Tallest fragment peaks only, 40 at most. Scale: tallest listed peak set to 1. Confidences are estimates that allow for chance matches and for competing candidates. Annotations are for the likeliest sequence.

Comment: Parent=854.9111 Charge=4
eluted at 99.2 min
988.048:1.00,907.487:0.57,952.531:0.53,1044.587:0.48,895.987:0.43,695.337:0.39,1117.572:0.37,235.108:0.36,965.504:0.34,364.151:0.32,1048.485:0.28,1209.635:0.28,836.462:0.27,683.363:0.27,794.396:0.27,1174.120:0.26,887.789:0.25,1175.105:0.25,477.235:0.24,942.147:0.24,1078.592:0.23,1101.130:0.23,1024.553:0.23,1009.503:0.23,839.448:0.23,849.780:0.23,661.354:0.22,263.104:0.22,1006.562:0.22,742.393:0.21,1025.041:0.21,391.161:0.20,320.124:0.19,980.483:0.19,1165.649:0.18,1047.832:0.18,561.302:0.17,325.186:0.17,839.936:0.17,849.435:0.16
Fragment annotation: 320.124 = internal GFD | 391.161 = b4 | 683.363 = y16^3+ | 836.462 = y6 | 849.435 = y21^3+ | 887.789 = y22^3+ | 942.147 = y23^3+ | 965.504 = y7 | 980.483 = y24^3+ | 1009.503 = y25^3+ | 1024.553 = y16^2+ | 1047.832 = y26^3+ | 1078.592 = y8 | 1117.572 = y18^2+ | 1174.120 = y19^2+ | 1209.635 = y20^2+
Top candidate: AGFDSDYDQALADIRENEQSLLEYLEKQR
Est. probability: 0.90
Elemental formula: C147H226N40O54
Theoretical neutral mass: 3415.6168 Da
Share of listed intensity explained: 34%
Protein: DNA mismatch repair protein Msh6 (MSH6, P52701)
Species: Homo sapiens
Order taken from the database: A1-F3, A12-D13, I14-L21, Y24-R29

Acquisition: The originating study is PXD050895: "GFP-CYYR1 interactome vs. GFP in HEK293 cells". The sample was sourced from Homo sapiens. The sample: strain: HEK293; material: cell lysate; extract: GFP-Trap affinity pull-down. Proteolysis was carried out with trypsin. Run on Q Exactive HF-X, fragmented with HCD.